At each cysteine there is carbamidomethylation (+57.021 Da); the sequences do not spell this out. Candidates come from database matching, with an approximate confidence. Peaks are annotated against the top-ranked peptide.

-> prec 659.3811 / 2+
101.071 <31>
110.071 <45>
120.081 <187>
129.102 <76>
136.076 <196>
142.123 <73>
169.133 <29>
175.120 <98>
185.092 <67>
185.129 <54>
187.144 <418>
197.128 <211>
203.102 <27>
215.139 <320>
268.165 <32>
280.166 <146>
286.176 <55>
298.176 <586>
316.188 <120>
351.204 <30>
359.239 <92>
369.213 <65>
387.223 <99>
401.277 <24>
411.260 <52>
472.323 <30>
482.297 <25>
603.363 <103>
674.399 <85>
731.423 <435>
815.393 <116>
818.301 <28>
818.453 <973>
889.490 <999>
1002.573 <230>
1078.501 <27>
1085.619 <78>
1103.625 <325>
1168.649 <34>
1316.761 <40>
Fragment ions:
| m/z | ion |
|---|---|
| 175.12 | y1+ +R |
| 359.24 | y3+ +AL |
| 472.32 | y4+ +I |
| 603.36 | y5+ +M |
| 674.40 | y6+ +A |
| 731.42 | y7+ +G |
| 818.45 | y8+ +S |
| 889.49 | y9+ +A |
| 1002.57 | y10+ +L |
| 1103.63 | y11+ +T |
| 215.14 | b2+ +IT |
| 316.19 | b3+ +T |
| 1085.62 | y11-H2O+ |
| 197.13 | b2-H2O+ |
| 298.18 | b3-H2O+ |
| 411.26 | b4-H2O+ |
| 482.30 | b5-H2O+ |
| 187.14 | a2+ |
| 185.09 | int(TT-H2O) |
| 185.13 | int(LA) |
| 203.10 | int(TT) |
| 268.17 | int(TLA-H2O) |
| 286.18 | int(TLA) |
| 387.22 | int(TTLA) |
First choice: ITTLASGAMIALR, probability 0.99
Modifications: none | Formula: C57H104N16O17S | Theoretical neutral mass: 1316.7486 Da | Cleavages seen: 10 of 12 | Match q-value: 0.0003 | Source protein: Uncharacterized protein (NEMVEDRAFT_v1g216814, A7SSK6) | Protein's organism: Nematostella vectensis | Neutral mass: 1316.748 Da

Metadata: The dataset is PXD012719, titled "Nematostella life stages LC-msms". This sample is of Nematostella vectensis origin. Proteins were proteolysed with trypsin. Acquisition was done on Q Exactive. These are deconvoluted peaks, so an ion of higher charge, the precursor included, can appear at its 1+ m/z.